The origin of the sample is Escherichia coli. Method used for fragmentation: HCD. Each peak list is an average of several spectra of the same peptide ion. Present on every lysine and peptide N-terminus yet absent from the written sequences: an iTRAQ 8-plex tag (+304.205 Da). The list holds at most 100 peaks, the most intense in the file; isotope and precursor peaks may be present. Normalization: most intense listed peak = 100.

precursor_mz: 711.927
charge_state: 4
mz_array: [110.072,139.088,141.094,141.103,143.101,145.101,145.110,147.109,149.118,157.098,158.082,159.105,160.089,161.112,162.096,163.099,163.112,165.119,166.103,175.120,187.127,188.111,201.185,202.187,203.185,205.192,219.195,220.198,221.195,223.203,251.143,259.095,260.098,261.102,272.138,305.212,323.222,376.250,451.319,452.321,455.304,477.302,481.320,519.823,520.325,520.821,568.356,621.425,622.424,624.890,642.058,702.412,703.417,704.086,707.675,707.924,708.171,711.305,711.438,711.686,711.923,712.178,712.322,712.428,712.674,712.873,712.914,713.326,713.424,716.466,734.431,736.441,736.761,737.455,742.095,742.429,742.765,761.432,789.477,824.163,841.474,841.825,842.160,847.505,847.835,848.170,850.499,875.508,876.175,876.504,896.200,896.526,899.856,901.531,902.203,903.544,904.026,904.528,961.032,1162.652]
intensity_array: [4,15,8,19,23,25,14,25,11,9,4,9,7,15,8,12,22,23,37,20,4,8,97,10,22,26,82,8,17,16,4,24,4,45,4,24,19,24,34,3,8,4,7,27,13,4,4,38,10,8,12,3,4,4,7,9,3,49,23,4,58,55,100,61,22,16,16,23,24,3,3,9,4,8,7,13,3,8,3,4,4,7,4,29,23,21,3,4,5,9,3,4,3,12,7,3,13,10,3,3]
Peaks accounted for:
451.319  y1 +K
621.425  y3 +GL
736.441  y4 +N[Deamidated]
850.499  y5 +N
904.026  y11²⁺
376.250  b1 +A
477.302  b2 +T
455.304  b3²⁺ +K
519.823  b4²⁺ +E
568.356  b5²⁺ +P
624.890  b6²⁺ +I
642.058  b9³⁺ +KNE
742.095  b12³⁺ +ANN[Deamidated]
707.675  prec-NH3⁴⁺
711.923  prec⁴⁺
305.212  intact tag
452.321  y1 M+1
520.325  b4²⁺ M+1
520.821  b4²⁺ M+2
622.424  y3 M+1
707.924  prec-NH3⁴⁺ M+1
708.171  prec-NH3⁴⁺ M+2
712.178  prec⁴⁺ M+1
712.428  prec⁴⁺ M+2
712.674  prec⁴⁺ M+3
737.455  y4 M+1
742.429  b12³⁺ M+1
742.765  b12³⁺ M+2
904.528  y11²⁺ M+1
Candidate: ATKEPIKNEANN[Deamidated]GLK
Match confidence: 98%
Modifications: deamidation on N12; Monoisotopic mass: 2843.6791 Da; Share of listed intensity explained: 30%; Cleavages seen: 11 of 14